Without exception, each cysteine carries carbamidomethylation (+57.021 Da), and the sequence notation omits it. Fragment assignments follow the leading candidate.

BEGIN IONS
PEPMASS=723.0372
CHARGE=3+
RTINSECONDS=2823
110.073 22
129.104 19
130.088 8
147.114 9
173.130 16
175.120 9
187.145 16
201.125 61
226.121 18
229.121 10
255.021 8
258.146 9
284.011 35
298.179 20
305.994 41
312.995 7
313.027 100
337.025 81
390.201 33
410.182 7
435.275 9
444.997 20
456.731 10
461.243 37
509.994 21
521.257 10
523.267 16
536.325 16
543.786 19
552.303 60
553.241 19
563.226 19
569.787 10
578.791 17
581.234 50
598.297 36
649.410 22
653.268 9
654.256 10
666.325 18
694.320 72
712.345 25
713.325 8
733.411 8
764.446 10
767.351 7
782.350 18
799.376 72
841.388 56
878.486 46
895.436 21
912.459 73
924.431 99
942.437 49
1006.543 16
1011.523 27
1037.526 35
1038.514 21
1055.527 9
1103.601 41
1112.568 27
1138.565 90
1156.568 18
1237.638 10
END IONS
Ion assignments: 147.114 is y(1) | 390.201 is y(3) | 461.243 is y(4) | 598.297 is y(5) | 712.345 is y(6) | 799.376 is y(7) | 912.459 is y(8) | 456.731 is y(8)^2 | 1011.523 is y(9) | 1112.568 is y(10) | 581.234 is b(6) | 694.320 is b(7) | 841.388 is b(8) | 942.437 is b(9) | 1055.527 is b(10) | 1156.568 is b(11) | 578.791 is b(11)^2 | 129.104 is y(1)-18 | 130.088 is y(1)-17 | 258.146 is y(2)-18 | 782.350 is y(7)-17 | 895.436 is y(8)-17 | 563.226 is b(6)-18 | 924.431 is b(9)-18 | 1037.526 is b(10)-18 | 1138.565 is b(11)-18 | 569.787 is b(11)-18^2 | 1237.638 is b(12)-18 | 553.241 is a(6) | 666.325 is a(7) | 173.130 is int. TV-28 | 201.125 is int. TV | 410.182 is int. SNHA | 110.073 is Imm-H
Best candidate: [Gln->pyro-Glu]-QSSASHLFTLTVLSNHANEK (secure)
Modified residues: cyclisation to pyroglutamate on the N-terminus | Elemental formula: C94H147N27O32 | Share of listed intensity explained: 61% | Protein: Rho guanine nucleotide exchange factor 26 (ARHGEF26, Q96DR7) | Protein's organism: Homo sapiens | Observed mass: 2166.090 Da | Residues whose order the peaks leave open: Q1-H6, N18-E19

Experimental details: The sample was sourced from Homo sapiens. Digestion was done with trypsin. Peptide fragmentation: HCD.